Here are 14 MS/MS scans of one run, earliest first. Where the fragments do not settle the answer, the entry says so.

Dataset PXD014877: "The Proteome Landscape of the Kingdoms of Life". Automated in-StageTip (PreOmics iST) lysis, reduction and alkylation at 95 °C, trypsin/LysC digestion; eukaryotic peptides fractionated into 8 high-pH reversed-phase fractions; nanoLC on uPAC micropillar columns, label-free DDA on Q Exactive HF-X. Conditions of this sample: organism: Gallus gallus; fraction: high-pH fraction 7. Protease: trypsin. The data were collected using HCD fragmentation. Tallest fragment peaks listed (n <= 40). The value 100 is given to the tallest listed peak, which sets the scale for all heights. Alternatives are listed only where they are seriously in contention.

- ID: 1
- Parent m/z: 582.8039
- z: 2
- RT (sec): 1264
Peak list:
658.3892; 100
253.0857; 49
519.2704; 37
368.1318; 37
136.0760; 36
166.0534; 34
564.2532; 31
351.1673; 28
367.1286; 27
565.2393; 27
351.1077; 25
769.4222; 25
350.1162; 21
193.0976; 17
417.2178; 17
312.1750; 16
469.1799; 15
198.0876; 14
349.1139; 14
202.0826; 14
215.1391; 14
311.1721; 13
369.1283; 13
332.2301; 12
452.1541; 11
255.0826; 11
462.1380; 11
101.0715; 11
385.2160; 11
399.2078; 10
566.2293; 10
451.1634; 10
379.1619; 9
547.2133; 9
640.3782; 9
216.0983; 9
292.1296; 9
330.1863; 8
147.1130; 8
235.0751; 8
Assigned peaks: 658.3892: y(5), 136.0760: immonium Y, 351.1673: a(4), 769.4222: y(6)-NH3, 198.0876: b(3)-H2O, 332.2301: y(2), 101.0715: immonium Q, 385.2160: y(6)-NH3^2, 379.1619: b(4), 640.3782: y(5)-H2O, 216.0983: b(3), 147.1130: y(1)
What it could be:
1. ASGYQPTQK[Carbamidomethyl]K: fairly confident
Modifications: carbamidomethylation on K9
Calculated mass: 1163.5935 Da
Precursor mass error: -0.2 ppm
Intensity explained: 34%
Organism: Gallus gallus

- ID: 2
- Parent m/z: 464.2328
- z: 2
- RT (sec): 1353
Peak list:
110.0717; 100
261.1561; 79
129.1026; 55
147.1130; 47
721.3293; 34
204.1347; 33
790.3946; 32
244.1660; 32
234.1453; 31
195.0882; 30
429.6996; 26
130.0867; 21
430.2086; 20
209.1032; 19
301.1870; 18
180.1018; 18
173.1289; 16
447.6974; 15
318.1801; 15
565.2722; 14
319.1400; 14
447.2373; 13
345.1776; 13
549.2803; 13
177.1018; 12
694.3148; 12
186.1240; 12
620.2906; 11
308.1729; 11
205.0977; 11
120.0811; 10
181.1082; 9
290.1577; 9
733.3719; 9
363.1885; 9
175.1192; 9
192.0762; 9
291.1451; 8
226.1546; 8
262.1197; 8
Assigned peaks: 110.0717: immonium H, 129.1026: y(1)-H2O, 147.1130: y(1), 790.3946: y(8), 234.1453: y(2), 195.0882: b(2), 130.0867: y(1)-NH3, 565.2722: b(6), 345.1776: y(3)-H2O, 694.3148: b(7), 620.2906: y(6), 308.1729: b(3), 290.1577: b(3)-H2O, 733.3719: y(7), 363.1885: y(3)
What it could be:
1. HGLAADESK: fairly confident
Modifications: none
Calculated mass: 926.4458 Da
Precursor mass error: +5.7 ppm
Intensity explained: 47%
Organism: Gallus gallus

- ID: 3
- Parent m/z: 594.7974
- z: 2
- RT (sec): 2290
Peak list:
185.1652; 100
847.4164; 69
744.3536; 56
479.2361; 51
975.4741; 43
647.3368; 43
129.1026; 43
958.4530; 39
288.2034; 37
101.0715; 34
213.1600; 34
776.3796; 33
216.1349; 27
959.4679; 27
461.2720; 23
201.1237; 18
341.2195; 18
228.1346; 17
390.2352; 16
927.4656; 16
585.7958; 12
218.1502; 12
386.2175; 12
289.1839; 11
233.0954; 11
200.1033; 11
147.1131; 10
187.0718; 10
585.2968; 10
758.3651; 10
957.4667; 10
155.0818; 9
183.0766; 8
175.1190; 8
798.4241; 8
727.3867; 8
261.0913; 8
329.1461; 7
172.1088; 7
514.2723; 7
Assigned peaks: 744.3536: y(6), 288.2034: y(2), 959.4679: y(8), 201.1237: a(2), 585.7958: parent-NH3^2, 585.2968: parent-H2O^2, 175.1190: y(1)
What it could be:
1. EVSKPDEDLR with an M+1 precursor: tentative

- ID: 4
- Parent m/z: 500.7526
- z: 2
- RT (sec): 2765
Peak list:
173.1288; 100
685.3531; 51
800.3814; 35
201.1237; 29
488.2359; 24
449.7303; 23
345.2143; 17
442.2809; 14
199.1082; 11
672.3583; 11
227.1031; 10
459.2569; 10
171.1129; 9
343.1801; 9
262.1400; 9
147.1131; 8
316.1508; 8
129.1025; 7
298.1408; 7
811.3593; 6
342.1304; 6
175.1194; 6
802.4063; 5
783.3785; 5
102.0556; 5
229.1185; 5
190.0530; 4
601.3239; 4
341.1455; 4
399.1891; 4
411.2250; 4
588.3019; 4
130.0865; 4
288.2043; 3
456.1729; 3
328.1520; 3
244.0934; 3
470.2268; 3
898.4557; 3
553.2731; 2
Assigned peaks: 488.2359: y(4), 449.7303: y(8)^2, 199.1082: b(2), 672.3583: y(6), 171.1129: a(2), 262.1400: y(2), 147.1131: y(1), 129.1025: y(1)-H2O, 298.1408: int. PEA, 342.1304: int. PED, 102.0556: immonium E, 601.3239: y(5), 399.1891: b(4), 411.2250: int. PEAL, 130.0865: y(1)-NH3, 328.1520: b(3), 470.2268: y(4)-H2O, 898.4557: y(8)
What it could be:
1. TPEALPEDK with an M+1 precursor: confident
Modifications: none
Calculated mass: 998.4920 Da
Intensity explained: 30%
Organism: Gallus gallus

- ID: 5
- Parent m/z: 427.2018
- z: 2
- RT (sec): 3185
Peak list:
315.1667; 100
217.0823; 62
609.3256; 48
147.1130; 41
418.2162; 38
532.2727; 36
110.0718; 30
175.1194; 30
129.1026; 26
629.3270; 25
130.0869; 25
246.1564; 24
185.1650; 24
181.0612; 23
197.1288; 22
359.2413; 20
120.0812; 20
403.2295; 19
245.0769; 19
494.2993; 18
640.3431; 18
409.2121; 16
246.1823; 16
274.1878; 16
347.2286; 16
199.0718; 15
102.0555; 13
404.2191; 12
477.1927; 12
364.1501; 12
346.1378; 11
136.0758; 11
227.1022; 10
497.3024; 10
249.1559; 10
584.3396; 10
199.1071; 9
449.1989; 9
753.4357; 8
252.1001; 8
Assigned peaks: 217.0823: a(2), 609.3256: y(5), 147.1130: y(1), 129.1026: y(1)-H2O, 130.0869: y(1)-NH3, 120.0812: immonium F, 245.0769: b(2), 494.2993: y(4), 246.1823: y(2), 347.2286: y(3), 102.0555: immonium E, 364.1501: int. DFT, 346.1378: int. DFT-H2O
What it could be:
1. DEDFTVK: confident
Modifications: none
Calculated mass: 852.3865 Da
Precursor mass error: +3.0 ppm
Intensity explained: 36%
Organism: Gallus gallus

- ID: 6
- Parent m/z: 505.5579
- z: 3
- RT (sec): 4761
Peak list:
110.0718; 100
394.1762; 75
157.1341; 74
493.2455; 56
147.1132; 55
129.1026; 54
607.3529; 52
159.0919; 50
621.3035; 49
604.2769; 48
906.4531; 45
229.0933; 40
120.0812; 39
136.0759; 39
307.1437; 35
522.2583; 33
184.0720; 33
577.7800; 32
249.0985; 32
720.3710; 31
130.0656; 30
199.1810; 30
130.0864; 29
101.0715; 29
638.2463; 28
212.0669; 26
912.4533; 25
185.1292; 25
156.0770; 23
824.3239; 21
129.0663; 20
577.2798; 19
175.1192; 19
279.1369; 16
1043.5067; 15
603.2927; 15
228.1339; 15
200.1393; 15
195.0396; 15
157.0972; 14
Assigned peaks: 110.0718: immonium H, 159.0919: immonium W, 136.0759: immonium Y, 101.0715: a(2), 638.2463: y(6), 156.0770: y(1), 824.3239: y(7), 129.0663: b(2)
What it could be:
1. AGNTALYWAC[Carbamidomethyl]HGGH: leaning

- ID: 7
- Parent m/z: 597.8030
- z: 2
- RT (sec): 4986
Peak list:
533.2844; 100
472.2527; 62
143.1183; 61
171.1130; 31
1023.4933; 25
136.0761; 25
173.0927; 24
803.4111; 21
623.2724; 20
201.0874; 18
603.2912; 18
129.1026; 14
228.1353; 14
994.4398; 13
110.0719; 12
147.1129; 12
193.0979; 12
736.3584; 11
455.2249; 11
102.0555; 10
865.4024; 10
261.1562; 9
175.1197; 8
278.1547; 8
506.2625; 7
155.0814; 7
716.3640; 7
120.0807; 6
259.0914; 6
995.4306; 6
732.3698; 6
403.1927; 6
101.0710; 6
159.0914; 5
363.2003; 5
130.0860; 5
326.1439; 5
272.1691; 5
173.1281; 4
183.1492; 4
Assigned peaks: 472.2527: y(4), 143.1183: a(2), 171.1130: b(2), 1023.4933: y(9), 136.0761: immonium Y, 803.4111: y(7), 603.2912: y(5), 129.1026: y(1)-H2O, 228.1353: b(3), 147.1129: y(1), 455.2249: y(4)-NH3, 261.1562: y(2), 130.0860: y(1)-NH3, 326.1439: int. PNN
What it could be:
1. AVGYSLMPNNK with an M+1 precursor: confident
Modifications: none
Calculated mass: 1192.5910 Da
Intensity explained: 49%
Organism: Gallus gallus

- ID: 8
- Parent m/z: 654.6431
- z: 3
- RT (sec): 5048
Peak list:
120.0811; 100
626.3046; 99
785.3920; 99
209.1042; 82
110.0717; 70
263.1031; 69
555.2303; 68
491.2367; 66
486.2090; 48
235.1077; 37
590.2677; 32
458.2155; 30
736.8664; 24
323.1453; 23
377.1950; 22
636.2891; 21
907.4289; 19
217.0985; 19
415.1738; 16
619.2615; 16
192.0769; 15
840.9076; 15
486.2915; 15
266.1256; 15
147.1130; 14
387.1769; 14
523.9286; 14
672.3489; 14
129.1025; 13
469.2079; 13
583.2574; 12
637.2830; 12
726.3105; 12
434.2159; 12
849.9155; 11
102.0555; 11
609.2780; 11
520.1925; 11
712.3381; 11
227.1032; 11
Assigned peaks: 120.0811: immonium F, 785.3920: y(13)^2, 263.1031: b(2), 235.1077: a(2), 736.8664: y(12)^2, 907.4289: y(15)^2, 840.9076: y(14)-H2O^2, 486.2915: y(4), 147.1130: y(1), 523.9286: y(13)^3, 672.3489: y(11)^2, 129.1025: y(1)-H2O, 849.9155: y(14)^2, 102.0555: immonium E
What it could be:
1. FDEPEESNIEREPLEK with an M+1 precursor: fairly confident
Modifications: none
Calculated mass: 1959.9062 Da
Intensity explained: 37%
Organism: Gallus gallus

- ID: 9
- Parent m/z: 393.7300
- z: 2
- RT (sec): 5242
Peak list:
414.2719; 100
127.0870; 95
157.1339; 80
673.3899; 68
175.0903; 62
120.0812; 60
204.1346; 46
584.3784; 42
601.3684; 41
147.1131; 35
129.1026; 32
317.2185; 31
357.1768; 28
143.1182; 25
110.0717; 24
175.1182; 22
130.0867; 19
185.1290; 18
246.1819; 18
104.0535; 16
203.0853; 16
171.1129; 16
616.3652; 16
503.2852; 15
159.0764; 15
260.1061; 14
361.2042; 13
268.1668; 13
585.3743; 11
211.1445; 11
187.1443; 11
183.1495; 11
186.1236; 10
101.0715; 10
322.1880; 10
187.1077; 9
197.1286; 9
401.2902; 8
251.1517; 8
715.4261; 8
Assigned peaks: 414.2719: y(4), 175.0903: a(2), 204.1346: y(2), 584.3784: y(6), 147.1131: y(1), 129.1026: y(1)-H2O, 317.2185: y(3), 130.0867: y(1)-NH3, 104.0535: immonium M, 203.0853: b(2), 260.1061: b(3), 268.1668: int. GIP, 186.1236: y(2)-H2O, 187.1077: y(2)-NH3
What it could be:
1. AMGIPLGK: confident
Modifications: none
Calculated mass: 785.4469 Da
Precursor mass error: -1.9 ppm
Intensity explained: 41%
Organism: Gallus gallus

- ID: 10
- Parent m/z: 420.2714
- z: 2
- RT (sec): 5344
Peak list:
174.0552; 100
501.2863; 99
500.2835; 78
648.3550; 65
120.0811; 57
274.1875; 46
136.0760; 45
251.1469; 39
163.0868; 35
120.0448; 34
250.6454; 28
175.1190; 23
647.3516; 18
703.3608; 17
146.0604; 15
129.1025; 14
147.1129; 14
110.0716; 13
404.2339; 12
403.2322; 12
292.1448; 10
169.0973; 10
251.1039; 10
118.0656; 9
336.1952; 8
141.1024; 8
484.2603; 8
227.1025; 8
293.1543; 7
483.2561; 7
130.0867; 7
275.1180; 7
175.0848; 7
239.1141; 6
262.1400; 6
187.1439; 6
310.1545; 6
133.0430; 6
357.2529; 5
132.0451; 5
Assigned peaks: nothing assigned
What it could be: unknown

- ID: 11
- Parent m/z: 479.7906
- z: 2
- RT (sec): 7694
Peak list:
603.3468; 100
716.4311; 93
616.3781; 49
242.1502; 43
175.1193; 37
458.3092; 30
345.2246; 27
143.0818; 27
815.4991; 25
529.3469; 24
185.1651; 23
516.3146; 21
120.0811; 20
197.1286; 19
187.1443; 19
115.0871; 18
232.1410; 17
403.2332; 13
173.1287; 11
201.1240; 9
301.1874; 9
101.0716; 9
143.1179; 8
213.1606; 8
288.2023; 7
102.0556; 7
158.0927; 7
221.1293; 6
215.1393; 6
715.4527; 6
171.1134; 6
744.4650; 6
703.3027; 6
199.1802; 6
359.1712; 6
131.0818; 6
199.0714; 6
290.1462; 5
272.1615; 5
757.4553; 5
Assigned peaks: 603.3468: y(5), 716.4311: y(6), 242.1502: b(3), 175.1193: y(1), 143.0818: b(2), 815.4991: y(7), 185.1651: int. VL-CO, 516.3146: y(4), 115.0871: a(2), 403.2332: y(3), 173.1287: int. LS-CO, 201.1240: int. LS, 143.1179: int. AV-CO, 213.1606: int. VL, 158.0927: y(1)-NH3, 171.1134: int. AV, 290.1462: y(2)
What it could be:
1. AAVLSLLDR with an M+1 precursor: confident
Modifications: none
Calculated mass: 956.5655 Da
Intensity explained: 60%
Organism: Gallus gallus

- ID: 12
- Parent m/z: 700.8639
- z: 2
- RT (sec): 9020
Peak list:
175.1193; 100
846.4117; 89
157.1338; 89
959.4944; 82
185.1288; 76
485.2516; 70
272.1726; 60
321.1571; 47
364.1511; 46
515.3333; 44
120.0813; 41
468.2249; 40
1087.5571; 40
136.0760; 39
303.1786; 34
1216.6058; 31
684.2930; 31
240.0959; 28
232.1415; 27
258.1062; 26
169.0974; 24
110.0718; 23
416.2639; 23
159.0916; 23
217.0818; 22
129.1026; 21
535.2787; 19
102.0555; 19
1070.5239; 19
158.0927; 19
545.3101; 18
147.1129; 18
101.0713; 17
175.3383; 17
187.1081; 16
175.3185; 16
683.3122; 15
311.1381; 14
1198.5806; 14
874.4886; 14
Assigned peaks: 175.1193: y(1), 846.4117: y(8), 157.1338: a(2), 959.4944: y(9), 185.1288: b(2), 120.0813: immonium F, 1087.5571: y(10), 303.1786: y(3), 1216.6058: y(11), 232.1415: y(2), 416.2639: y(4), 535.2787: y(10)-H2O^2, 102.0555: immonium E, 1070.5239: y(10)-NH3, 158.0927: y(1)-NH3, 545.3101: y(5), 101.0713: immonium Q, 1198.5806: y(11)-H2O
What it could be:
1. ALEQLN[Ammonia-loss]GFELAGR: leaning

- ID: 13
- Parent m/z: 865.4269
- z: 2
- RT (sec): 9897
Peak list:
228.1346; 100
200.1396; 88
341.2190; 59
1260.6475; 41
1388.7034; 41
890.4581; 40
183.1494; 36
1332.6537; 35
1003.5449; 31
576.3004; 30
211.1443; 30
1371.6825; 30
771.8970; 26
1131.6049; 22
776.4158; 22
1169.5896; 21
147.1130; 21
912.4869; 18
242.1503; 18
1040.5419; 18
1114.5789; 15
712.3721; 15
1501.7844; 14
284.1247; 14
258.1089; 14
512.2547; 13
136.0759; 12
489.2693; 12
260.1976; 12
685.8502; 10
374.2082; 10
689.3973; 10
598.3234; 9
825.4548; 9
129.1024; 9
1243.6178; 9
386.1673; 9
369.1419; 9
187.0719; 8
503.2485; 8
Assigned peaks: 1332.6537: y(11), 771.8970: y(13)^2, 1169.5896: y(10), 147.1130: y(1), 912.4869: y(8), 1040.5419: y(9), 712.3721: y(6), 284.1247: b(3), 512.2547: y(4), 136.0759: immonium Y, 374.2082: int. PLY, 825.4548: y(7), 129.1024: y(1)-H2O, 187.0719: b(2), 503.2485: int. EPLY
What it could be:
1. GEPLYEQSISLSFMK with an M+1 precursor: confident
Modifications: none
Calculated mass: 1727.8440 Da
Intensity explained: 25%
Organism: Gallus gallus

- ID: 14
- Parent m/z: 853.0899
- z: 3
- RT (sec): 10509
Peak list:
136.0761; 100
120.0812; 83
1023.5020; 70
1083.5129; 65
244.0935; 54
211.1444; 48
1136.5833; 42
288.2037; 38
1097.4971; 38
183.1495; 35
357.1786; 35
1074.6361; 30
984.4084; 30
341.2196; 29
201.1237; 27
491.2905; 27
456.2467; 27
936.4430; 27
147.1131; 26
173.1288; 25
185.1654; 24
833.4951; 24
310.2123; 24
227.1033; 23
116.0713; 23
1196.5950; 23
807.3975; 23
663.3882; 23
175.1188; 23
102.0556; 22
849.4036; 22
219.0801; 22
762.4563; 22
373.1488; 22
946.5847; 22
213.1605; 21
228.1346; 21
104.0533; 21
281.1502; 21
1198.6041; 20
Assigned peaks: 136.0761: immonium Y, 120.0812: immonium F, 1083.5129: y(8), 244.0935: int. GAD, 288.2037: y(2), 936.4430: y(7), 1196.5950: y(9), 807.3975: y(6), 175.1188: y(1), 102.0556: immonium E, 104.0533: immonium M
What it could be:
1. LANMGALAAGADAAYIFEEQFDIR: fairly confident
Modifications: none
Calculated mass: 2556.2319 Da
Precursor mass error: +6.3 ppm
Intensity explained: 37%
Organism: Gallus gallus